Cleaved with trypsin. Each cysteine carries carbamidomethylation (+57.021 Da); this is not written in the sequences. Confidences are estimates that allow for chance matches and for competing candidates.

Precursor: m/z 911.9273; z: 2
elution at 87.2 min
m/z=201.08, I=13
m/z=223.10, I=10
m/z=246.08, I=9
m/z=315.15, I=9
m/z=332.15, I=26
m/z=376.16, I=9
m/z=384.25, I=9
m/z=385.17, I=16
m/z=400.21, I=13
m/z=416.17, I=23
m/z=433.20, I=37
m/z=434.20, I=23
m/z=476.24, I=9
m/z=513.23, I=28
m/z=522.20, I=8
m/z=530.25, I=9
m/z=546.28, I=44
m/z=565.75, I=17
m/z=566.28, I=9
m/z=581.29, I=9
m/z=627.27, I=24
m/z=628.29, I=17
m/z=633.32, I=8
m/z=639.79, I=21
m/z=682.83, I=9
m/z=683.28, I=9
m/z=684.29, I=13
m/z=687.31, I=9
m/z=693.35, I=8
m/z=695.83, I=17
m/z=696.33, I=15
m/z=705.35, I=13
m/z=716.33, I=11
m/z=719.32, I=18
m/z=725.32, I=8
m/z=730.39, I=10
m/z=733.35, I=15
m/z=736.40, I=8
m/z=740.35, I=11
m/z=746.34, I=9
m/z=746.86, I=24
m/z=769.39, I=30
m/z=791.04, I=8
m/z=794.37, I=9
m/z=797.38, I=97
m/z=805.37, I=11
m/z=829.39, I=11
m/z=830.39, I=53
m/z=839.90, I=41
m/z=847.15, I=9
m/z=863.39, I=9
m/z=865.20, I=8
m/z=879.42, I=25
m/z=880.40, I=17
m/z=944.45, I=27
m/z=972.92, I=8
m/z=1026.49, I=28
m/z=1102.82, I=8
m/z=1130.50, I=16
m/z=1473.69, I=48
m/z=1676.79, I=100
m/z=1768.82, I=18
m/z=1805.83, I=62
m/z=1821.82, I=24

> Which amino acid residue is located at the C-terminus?
That is glutamine (Q).

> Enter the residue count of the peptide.
It has 18 residues.

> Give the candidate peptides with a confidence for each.
DPATGANGLFGEFLTNAQ
Match probability: 0.99

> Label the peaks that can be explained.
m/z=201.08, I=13 y2-NH3
m/z=223.10, I=10 unassigned
m/z=246.08, I=9 unassigned
m/z=315.15, I=9 unassigned
m/z=332.15, I=26 y3
m/z=376.16, I=9 unassigned
m/z=384.25, I=9 unassigned
m/z=385.17, I=16 b4
m/z=400.21, I=13 unassigned
m/z=416.17, I=23 y4-NH3
m/z=433.20, I=37 y4
m/z=434.20, I=23 unassigned
m/z=476.24, I=9 FLTN internal
m/z=513.23, I=28 b6
m/z=522.20, I=8 unassigned
m/z=530.25, I=9 unassigned
m/z=546.28, I=44 y5
m/z=565.75, I=17 unassigned
m/z=566.28, I=9 unassigned
m/z=581.29, I=9 unassigned
m/z=627.27, I=24 b7
m/z=628.29, I=17 unassigned
m/z=633.32, I=8 unassigned
m/z=639.79, I=21 unassigned
m/z=682.83, I=9 unassigned
m/z=683.28, I=9 unassigned
m/z=684.29, I=13 b8
m/z=687.31, I=9 unassigned
m/z=693.35, I=8 y6
m/z=695.83, I=17 unassigned
m/z=696.33, I=15 unassigned
m/z=705.35, I=13 unassigned
m/z=716.33, I=11 unassigned
m/z=719.32, I=18 unassigned
m/z=725.32, I=8 unassigned
m/z=730.39, I=10 unassigned
m/z=733.35, I=15 unassigned
m/z=736.40, I=8 unassigned
m/z=740.35, I=11 unassigned
m/z=746.34, I=9 unassigned
m/z=746.86, I=24 unassigned
m/z=769.39, I=30 unassigned
m/z=791.04, I=8 unassigned
m/z=794.37, I=9 unassigned
m/z=797.38, I=97 b9
m/z=805.37, I=11 y7-NH3
m/z=829.39, I=11 unassigned
m/z=830.39, I=53 unassigned
m/z=839.90, I=41 unassigned
m/z=847.15, I=9 unassigned
m/z=863.39, I=9 unassigned
m/z=865.20, I=8 unassigned
m/z=879.42, I=25 y8
m/z=880.40, I=17 unassigned
m/z=944.45, I=27 b10
m/z=972.92, I=8 unassigned
m/z=1026.49, I=28 y9
m/z=1102.82, I=8 unassigned
m/z=1130.50, I=16 b12
m/z=1473.69, I=48 b15-H2O
m/z=1676.79, I=100 b17
m/z=1768.82, I=18 unassigned
m/z=1805.83, I=62 unassigned
m/z=1821.82, I=24 unassigned

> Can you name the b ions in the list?
b4, b6, b7, b8, b9, b10, b12 and b17.

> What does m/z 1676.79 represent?
m/z 1676.79 is b17: the first 17 residues (DPATGANGLFGEFLTNA), charge 1+.

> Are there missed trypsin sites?
Missed cleavages: none.

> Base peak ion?
It is b17 at m/z 1676.79: the first 17 residues (DPATGANGLFGEFLTNA), charge 1+.